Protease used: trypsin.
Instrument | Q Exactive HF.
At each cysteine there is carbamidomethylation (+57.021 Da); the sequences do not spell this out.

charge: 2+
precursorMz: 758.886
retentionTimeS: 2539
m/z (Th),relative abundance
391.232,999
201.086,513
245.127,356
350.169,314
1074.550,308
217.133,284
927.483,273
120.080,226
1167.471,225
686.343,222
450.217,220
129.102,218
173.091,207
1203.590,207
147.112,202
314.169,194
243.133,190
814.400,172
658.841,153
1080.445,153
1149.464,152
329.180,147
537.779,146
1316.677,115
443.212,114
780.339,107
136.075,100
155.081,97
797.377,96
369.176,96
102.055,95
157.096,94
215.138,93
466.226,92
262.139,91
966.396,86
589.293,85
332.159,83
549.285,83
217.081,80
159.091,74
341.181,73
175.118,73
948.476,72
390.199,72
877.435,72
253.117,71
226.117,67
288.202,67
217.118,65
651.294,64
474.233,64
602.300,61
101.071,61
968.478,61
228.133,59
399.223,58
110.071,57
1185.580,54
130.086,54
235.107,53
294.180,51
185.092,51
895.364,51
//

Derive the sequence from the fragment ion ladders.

A precursor at m/z 758.886 with charge 2+ means a neutral mass of 1515.757 Da.

The y series is read from the C-terminus and starts from water plus a proton (19.018):
y1 147.112: +128.094 = K
y2 262.139: +115.027 = D
y4 450.217: +188.078 = possibly G + M, or S + T
y5 549.285: +99.068 = V
y6 686.343: +137.058 = H
y7 814.400: +128.057 = Q
y8 927.483: +113.083 = L/I
y9 1074.550: +147.067 = F
y10 1203.590: +129.040 = E
y11 1316.677: +113.087 = L/I
Delta (MH+ - last y): 200.09 = possibly A + E

b series (read from the N-terminus; start 1.007, a proton):
b2 201.086: +200.079 = possibly A + E
b3 314.169: +113.083 = L/I
b4 443.212: +129.043 = E
b? 968.478: +525.266 = an unassigned stretch

Result: (200.079 Da)LEFLQHV(188.078 Da)DK, incomplete where a mass is shown. L is written for L/I.

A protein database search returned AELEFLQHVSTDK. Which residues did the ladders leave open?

AE weighs 200.080, for the gap of 200.079.
ST weighs 188.080, for the gap of 188.078.
The whole peptide comes to 1515.757 Da, against 1515.757 measured.

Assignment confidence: very high
What each peak is: {"147.112": "y1", "262.139": "y2", "450.217": "y4", "549.285": "y5", "686.343": "y6", "814.400": "y7", "927.483": "y8", "1074.550": "y9", "537.779": "y9(2+)", "1203.590": "y10", "602.300": "y10(2+)", "1316.677": "y11", "658.841": "y11(2+)", "201.086": "b2", "314.169": "b3", "443.212": "b4", "968.478": "b8", "129.102": "y1-H2O", "130.086": "y1-NH3", "797.377": "y7-NH3", "1185.580": "y10-H2O", "173.091": "a2", "215.138": "EL-CO internal", "217.081": "TD internal", "243.133": "EL internal", "390.199": "LEF internal", "101.071": "imm. Q", "102.055": "imm. E", "110.071": "imm. H", "120.080": "imm. F"}